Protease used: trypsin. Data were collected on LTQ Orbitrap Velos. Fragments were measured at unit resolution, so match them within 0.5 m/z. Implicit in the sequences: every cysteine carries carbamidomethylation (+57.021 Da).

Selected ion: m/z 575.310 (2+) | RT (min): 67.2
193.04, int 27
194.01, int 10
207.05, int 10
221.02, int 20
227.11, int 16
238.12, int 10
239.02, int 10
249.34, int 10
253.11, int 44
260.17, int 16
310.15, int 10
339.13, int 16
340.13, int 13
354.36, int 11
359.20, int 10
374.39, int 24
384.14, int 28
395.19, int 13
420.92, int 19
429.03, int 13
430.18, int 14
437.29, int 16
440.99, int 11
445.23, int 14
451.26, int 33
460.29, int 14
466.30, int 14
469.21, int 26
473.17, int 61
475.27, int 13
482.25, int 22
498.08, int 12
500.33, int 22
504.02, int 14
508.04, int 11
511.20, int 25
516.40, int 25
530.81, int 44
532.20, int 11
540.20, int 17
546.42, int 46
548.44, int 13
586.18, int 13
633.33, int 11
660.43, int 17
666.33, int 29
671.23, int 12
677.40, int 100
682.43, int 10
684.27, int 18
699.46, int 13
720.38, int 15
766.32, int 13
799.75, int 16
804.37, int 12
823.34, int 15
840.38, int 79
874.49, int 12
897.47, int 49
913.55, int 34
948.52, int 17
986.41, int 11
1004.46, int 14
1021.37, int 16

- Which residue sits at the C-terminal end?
  A, that is, alanine.

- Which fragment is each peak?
  m/z 253.11: y2 +YA
m/z 310.15: y3 +G
m/z 473.17: y4 +Y
m/z 586.18: y5 +L
m/z 699.46: y6 +I
m/z 1021.37: y9 +QGH
m/z 511.20: y9++
m/z 451.26: b4
m/z 677.40: b6 +IL
m/z 840.38: b7 +Y
m/z 897.47: b8 +G
m/z 530.81: b9++ +Y
m/z 1004.46: y9-NH3

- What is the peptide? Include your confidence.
  #1 KQGHILYGYA 99%

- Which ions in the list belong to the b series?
  b4, b6, b7, b8 and b9.

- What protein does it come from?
  Histone H4 (CGC20_0940, Q4JHM5), residues 91 to 100 (other genes whose proteins hold it: 4).